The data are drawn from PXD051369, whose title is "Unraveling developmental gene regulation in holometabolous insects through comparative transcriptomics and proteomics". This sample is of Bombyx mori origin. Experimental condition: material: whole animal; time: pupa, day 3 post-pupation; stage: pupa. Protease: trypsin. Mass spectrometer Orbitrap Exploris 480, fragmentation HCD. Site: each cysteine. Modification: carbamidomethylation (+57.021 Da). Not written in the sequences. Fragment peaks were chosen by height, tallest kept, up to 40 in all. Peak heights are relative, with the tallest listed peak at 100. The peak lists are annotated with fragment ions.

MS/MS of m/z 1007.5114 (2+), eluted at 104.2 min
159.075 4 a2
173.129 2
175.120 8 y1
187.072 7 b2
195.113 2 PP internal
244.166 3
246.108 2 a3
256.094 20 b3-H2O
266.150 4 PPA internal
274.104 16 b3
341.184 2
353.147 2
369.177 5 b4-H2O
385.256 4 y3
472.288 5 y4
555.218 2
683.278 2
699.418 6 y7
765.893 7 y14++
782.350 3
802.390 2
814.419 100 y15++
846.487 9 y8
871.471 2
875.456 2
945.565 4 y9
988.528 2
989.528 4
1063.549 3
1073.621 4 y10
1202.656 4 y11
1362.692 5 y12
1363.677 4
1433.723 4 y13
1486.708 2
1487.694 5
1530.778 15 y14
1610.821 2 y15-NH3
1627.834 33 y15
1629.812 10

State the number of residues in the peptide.
19 residues in total.

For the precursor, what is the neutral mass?
The value is 2013.008 Da, the product of (m/z − 1.00728) and 2.

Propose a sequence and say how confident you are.
DASLPPACEQVFGGISPLR
Match confidence: near certain
Not ruled out: -

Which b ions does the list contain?
b2 and b3.